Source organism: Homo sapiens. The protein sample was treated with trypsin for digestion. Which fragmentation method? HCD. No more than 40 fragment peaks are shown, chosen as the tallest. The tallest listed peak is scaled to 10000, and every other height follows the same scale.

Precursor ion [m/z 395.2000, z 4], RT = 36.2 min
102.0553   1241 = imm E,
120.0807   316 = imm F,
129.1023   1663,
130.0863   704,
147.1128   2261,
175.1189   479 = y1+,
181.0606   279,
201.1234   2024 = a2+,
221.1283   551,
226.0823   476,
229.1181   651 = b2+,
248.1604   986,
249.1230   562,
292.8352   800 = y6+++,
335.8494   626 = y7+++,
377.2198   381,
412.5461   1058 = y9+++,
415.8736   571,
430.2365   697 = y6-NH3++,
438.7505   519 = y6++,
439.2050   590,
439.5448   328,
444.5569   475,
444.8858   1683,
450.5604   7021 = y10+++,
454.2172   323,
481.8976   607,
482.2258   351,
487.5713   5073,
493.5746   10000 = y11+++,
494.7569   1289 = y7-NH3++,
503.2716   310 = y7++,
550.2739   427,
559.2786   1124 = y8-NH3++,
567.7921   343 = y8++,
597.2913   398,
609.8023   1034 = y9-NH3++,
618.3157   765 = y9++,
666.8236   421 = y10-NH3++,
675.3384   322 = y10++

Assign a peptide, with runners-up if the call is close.
VENTEENRRQFR - very high, 99%

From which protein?
Fructose-bisphosphate aldolase B (ALDOB, P05062), residues 49 to 60.

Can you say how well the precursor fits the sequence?
Theory gives m/z 395.1999; the error is then +0.2 ppm.